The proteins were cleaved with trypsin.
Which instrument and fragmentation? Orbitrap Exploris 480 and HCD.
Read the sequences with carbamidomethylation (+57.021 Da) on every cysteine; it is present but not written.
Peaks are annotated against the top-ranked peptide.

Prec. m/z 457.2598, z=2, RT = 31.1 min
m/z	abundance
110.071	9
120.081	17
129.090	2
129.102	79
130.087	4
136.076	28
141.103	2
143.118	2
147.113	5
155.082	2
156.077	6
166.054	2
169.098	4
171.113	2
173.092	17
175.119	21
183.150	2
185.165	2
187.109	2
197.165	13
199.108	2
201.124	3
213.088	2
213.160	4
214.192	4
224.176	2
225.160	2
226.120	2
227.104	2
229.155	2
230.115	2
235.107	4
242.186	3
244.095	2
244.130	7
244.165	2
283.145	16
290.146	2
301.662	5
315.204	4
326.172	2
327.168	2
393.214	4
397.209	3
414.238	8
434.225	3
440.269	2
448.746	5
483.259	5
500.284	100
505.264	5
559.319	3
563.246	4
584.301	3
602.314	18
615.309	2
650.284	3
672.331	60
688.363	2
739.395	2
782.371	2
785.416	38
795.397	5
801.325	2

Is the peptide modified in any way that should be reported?
The answer is no.

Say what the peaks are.
143.118 int IG-CO, 171.113 int IG, 175.119 y1+, 199.108 b4-NH3++, 213.088 int DP, 214.192 a2+, 224.176 b2-H2O+, 225.160 b2-NH3+, 242.186 b2+, 290.146 y2+, 326.172 int DPL, 393.214 y7++, 397.209 b4-NH3+, 414.238 b4+, 448.746 precursor-NH3++, 483.259 y4-NH3+, 500.284 y4+, 615.309 y5+, 672.331 y6+, 739.395 b7+, 785.416 y7+

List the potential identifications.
{"KIGDPLDR": "very strong"}

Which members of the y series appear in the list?
y1, y2, y4, y5, y6 and y7.

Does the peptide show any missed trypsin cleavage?
Missed cleavage count: 1; located after K1.

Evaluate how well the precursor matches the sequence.
Since the calculated m/z is 457.2587, the error works out to +2.4 ppm.

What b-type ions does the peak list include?
b2, b4 and b7.